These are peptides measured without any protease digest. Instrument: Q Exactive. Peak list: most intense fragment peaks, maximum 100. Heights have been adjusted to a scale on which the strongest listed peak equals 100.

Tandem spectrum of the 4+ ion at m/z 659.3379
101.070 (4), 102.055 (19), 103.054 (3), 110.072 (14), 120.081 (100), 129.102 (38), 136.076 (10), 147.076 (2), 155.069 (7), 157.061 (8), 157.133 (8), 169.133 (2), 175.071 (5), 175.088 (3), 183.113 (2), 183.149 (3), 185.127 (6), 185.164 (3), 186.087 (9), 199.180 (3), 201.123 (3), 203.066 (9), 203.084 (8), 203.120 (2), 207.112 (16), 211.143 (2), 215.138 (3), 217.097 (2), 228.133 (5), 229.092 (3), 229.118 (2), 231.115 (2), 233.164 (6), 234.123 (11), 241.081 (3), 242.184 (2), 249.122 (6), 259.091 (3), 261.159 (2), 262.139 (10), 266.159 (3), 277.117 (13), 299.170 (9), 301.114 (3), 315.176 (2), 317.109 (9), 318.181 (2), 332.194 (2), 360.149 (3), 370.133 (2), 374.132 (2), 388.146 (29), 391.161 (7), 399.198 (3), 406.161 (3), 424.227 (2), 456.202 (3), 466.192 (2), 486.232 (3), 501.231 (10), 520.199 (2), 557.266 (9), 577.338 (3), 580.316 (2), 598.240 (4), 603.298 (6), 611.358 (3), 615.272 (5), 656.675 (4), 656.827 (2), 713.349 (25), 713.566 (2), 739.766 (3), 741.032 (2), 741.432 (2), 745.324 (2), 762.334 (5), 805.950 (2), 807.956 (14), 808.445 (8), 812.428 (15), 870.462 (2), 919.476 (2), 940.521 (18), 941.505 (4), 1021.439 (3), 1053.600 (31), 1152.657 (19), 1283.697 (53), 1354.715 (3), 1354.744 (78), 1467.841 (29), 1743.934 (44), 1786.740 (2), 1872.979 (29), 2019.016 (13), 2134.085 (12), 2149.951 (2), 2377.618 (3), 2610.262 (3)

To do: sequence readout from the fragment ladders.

Precursor (4+) at m/z 659.3379: neutral mass 2633.322 Da.

y-ion series, C-terminus onward, starting at 19.018 (water plus a proton):
y2 262.139: +243.121 = a mass that would fit D + K, or R + S
y3 399.198: +137.059 = H
y4 486.232: +87.034 = S
y5 557.266: +71.034 = A
y 713.349: +156.083 = a mass that would fit R, or G + V
y 812.428: +99.079 = V
y 940.521: +128.093 = K
y 1053.600: +113.079 = L/I
y 1152.657: +99.057 = V
y 1283.697: +131.040 = M
y 1354.744: +71.047 = A
y 1467.841: +113.097 = L/I
y 1743.934: +276.093 = a mass that would fit E + F, or E + M(+15.99)
y 1872.979: +129.045 = E
y 2134.085: +261.106 = a mass that would fit F + N
Beyond the last y ion, up to the whole peptide (MH+): 500.24 = an open gap

b fragments, read from the N-terminus, starting with one proton (1.007):
b2 203.066: +202.059 = a mass that would fit A + M, or D + S
b3 317.109: +114.043 = N
b4 388.146: +71.037 = A
b5 501.231: +113.085 = L/I
b6 615.272: +114.041 = N
b7 762.334: +147.062 = F

Reading, N- to C-terminus: [202.059]NALNFE[276.093]LAMVLKV[156.083]ASH[243.121] (unresolved stretches are given as masses). Any L could be I.

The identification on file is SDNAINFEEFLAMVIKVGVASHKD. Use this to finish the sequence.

The gap of 202.059 is SD, calculated 202.059.
The gap of 276.093 is EF, calculated 276.111.
The gap of 156.083 is GV, calculated 156.090.
The gap of 243.121 is KD, calculated 243.122.
The whole peptide comes to 2633.316 Da, against 2633.322 measured.

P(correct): 0.99
Marked peaks:
* 120.081 = immonium F
* 1354.744 = y13
* 1283.697 = y12
* 1743.934 = y16
* 1053.600 = y10
* 1467.841 = y14
* 1872.979 = y17
* 388.146 = b4
* 713.349 = y7
* 102.055 = immonium E
* 1152.657 = y11
* 940.521 = y9
* 812.428 = y8
* 807.956 = y15^2
* 110.072 = immonium H
* 277.117 = int(FE)
* 2134.085 = y19
* 262.139 = y2
* 501.231 = b5
* 317.109 = b3
* 299.170 = int(NAI)
* 203.066 = b2
* 557.266 = y5
* 186.087 = int(NA)
* 157.133 = int(AI-CO)
* 203.084 = int(AM)
* 391.161 = int(NFE)
* 249.122 = int(FE-CO)
* 185.127 = int(AI)
* 233.164 = int(FL-CO)
* 228.133 = int(IN)
* 175.071 = a2
* 615.272 = b6
* 762.334 = b7
* 598.240 = b6-NH3
* 486.232 = y4
* 406.161 = int(FEE)
* 301.114 = int(DNA)
* 266.159 = int(HK)
* 360.149 = a4
* 399.198 = y3
* 175.088 = int(AM-CO)
* 259.091 = int(EE)
* 241.081 = int(EE-H2O)
* 745.324 = b7-NH3
* 231.115 = int(MV)
* 242.184 = int(IK)
* 332.194 = int(FLA)
* 370.133 = b4-H2O
* 261.159 = int(FL)
* 424.227 = int(ASHK)
* 520.199 = int(NFEE)
* 203.120 = int(MV-CO)